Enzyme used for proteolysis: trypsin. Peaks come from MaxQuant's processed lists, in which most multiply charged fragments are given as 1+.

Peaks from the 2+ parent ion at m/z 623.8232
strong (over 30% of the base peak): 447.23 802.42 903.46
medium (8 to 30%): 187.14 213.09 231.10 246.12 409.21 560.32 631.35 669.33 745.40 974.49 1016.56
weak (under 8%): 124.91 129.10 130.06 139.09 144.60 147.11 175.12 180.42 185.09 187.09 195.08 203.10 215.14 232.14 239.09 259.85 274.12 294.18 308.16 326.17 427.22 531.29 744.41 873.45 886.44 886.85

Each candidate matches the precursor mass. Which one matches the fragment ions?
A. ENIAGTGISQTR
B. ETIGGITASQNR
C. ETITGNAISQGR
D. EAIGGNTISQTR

ETITGNAISQGR, option C.

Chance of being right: 0.99
Annotated peaks:
  175.12 y1
  187.14 internal-TI-CO
  203.10 a2
  213.09 b2-H2O
  215.14 internal-TI
  231.10 b2
  232.14 y2
  326.17 b3-H2O
  427.22 b4-H2O
  447.23 y4
  560.32 y5
  631.35 y6
  669.33 b7-H2O
  745.40 y7
  802.42 y8
  886.44 y9-NH3
  903.46 y9
  1016.56 y10